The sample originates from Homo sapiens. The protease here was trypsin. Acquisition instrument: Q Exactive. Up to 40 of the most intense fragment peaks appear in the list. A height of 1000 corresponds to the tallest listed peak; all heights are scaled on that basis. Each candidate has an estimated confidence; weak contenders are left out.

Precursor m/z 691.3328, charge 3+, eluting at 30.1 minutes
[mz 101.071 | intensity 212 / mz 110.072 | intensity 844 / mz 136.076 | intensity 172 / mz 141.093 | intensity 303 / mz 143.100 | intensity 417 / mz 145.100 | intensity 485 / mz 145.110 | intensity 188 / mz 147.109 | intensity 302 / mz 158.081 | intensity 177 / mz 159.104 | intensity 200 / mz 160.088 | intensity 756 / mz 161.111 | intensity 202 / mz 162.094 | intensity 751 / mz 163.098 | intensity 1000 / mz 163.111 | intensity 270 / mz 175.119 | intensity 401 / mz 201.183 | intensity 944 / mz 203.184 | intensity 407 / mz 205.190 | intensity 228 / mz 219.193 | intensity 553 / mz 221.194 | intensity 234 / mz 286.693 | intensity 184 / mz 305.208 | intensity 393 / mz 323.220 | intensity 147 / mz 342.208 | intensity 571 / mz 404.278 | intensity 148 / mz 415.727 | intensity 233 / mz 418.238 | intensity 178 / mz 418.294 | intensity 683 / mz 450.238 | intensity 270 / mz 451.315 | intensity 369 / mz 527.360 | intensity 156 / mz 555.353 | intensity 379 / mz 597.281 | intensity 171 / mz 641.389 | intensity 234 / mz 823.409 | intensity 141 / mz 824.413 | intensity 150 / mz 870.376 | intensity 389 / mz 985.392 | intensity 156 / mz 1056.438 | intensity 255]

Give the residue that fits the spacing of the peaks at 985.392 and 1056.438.
Measured gap 71.046 versus residue mass 71.037: a match to alanine (A).

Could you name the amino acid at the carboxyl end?
Arginine, symbol R.

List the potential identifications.
[+304.2054]-LHQM[+15.9949]SVADSGEYVC[+57.0215]R
Certainty: firm

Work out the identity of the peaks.
101.07 -> Q immonium; 110.07 -> H immonium; 136.08 -> Y immonium; 175.12 -> y1+; 342.21 -> b3++; 415.73 -> b4++; 418.29 -> b1+; 450.24 -> b5-H2O++; 527.36 -> a2+; 555.35 -> b2+; 597.28 -> y4+; 870.38 -> y7+; 985.39 -> y8+; 1056.44 -> y9+

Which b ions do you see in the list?
b1, b2, b3 and b4.

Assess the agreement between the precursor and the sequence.
The calculated m/z is 691.3329, so the error is -0.2 ppm.